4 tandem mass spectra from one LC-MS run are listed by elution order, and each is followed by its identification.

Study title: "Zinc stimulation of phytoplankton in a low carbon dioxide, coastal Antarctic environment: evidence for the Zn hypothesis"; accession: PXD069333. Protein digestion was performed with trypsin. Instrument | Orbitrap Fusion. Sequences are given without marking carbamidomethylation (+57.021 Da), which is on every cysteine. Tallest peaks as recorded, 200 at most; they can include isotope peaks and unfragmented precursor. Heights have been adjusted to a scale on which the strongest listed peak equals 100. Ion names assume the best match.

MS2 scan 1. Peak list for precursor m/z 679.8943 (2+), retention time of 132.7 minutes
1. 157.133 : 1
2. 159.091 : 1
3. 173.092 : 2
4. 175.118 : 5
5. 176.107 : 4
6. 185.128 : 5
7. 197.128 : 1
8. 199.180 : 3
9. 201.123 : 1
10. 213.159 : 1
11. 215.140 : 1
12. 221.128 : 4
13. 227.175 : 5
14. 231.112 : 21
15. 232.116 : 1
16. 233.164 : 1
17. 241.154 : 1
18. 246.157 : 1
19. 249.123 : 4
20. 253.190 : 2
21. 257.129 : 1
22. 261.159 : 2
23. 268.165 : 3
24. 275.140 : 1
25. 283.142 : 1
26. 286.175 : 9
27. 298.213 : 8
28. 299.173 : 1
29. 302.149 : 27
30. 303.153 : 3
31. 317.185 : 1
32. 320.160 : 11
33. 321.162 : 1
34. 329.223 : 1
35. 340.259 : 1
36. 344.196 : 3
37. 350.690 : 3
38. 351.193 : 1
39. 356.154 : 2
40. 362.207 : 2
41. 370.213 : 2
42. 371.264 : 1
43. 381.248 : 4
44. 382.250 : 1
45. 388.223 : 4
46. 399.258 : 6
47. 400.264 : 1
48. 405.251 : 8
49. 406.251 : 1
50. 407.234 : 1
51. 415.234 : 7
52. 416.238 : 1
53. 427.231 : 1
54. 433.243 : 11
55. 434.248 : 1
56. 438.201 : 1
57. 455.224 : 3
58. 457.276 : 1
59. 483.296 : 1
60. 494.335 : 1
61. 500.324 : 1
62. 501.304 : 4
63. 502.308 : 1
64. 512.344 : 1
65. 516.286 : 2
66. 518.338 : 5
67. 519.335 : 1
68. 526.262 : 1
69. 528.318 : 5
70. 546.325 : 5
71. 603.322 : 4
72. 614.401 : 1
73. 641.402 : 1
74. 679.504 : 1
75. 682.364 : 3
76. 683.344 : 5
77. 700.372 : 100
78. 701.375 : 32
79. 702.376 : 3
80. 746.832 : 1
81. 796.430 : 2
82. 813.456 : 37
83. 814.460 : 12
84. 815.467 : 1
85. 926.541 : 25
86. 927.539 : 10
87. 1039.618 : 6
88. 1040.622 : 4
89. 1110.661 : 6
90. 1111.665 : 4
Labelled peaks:
813.456  y7+
407.234  y7++
926.541  y8+
1039.618  y9+
1110.661  y10+
249.123  b2+
320.160  b3+
433.243  b4+
546.325  b5+
371.264  y3-NH3+
796.430  y7-NH3+
231.112  b2-H2O+
302.149  b3-H2O+
415.234  b4-H2O+
528.318  b5-H2O+
221.128  a2+
405.251  a4+
157.133  internal-AL-CO
185.128  internal-AL
199.180  internal-LL-CO
201.123  internal-LS
227.175  internal-LL
298.213  internal-ALL
232.116  b2-H2O+ isotope
303.153  b3-H2O+ isotope
321.162  b3+ isotope
416.238  b4-H2O+ isotope
434.248  b4+ isotope
814.460  y7+ isotope
815.467  y7+ 2nd isotope
927.539  y8+ isotope
1040.622  y9+ isotope
1111.665  y10+ isotope
Top hit: TFALLSNSHIKK
Conf.: 0.90
Intensity explained: 50%

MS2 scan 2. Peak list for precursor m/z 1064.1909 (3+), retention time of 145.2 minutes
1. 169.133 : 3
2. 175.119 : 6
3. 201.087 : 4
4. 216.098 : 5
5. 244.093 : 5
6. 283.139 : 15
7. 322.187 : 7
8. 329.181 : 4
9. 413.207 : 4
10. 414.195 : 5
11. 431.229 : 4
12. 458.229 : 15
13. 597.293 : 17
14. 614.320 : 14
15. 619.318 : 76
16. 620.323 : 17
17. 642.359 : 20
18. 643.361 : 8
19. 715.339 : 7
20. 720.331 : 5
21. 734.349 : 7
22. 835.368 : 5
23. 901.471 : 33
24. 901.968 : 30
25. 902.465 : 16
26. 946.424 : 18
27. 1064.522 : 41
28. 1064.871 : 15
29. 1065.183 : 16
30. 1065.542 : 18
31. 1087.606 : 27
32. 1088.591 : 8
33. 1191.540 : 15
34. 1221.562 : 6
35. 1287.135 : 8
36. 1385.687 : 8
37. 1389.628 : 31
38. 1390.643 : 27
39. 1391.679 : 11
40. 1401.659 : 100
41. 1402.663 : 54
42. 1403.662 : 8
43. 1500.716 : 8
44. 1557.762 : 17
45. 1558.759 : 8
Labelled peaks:
175.119  y1+
322.187  y2+
619.318  y5+
734.349  y6+
946.424  y8+
1221.562  y11+
1389.628  y13+
201.087  b2+
642.359  b6+
1087.606  b10+
901.471  b17++
283.139  internal-PGQ
620.323  y5+ isotope
643.361  b6+ isotope
901.968  b17++ isotope
902.465  b17++ 2nd isotope
Top hit: AETALRPGYKPGQIGFDPAGFAPDDPAEFR
Conf.: 0.90
Intensity explained: 41%

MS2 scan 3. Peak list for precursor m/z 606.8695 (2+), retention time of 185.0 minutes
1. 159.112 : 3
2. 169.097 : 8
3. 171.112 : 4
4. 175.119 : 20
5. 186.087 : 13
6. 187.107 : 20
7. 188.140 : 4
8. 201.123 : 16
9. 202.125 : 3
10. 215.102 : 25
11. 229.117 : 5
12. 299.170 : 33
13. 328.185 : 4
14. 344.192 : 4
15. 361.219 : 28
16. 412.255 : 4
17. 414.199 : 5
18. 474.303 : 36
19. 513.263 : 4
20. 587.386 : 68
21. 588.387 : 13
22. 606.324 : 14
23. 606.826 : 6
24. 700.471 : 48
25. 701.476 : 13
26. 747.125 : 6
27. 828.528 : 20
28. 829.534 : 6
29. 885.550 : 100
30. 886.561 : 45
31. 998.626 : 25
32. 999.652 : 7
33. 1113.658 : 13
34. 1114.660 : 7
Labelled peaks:
175.119  y1+
700.471  y6+
828.528  y7+
885.550  y8+
998.626  y9+
1113.658  y10+
215.102  b2+
328.185  b3+
513.263  b5+
187.107  a2+
171.112  internal-IG
186.087  internal-GQ
201.123  internal-IS
229.117  internal-DI
299.170  internal-IGQ
414.199  internal-DIGQ
202.125  internal-IS isotope
701.476  y6+ isotope
829.534  y7+ isotope
886.561  y8+ isotope
1114.660  y10+ isotope
Top hit: VDIGQVLISLR
Conf.: 0.98
Intensity explained: 68%

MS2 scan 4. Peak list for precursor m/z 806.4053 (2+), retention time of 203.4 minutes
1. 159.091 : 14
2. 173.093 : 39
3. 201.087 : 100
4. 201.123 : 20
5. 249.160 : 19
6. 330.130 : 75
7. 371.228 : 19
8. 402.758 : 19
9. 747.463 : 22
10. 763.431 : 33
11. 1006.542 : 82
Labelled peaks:
763.431  y6+
1006.542  y8+
201.087  b2+
330.130  b3+
371.228  y3-NH3+
173.093  a2+
159.091  imm. W
Top hit: AEEYLGWLFDQLK
Conf.: 0.90
Intensity explained: 82%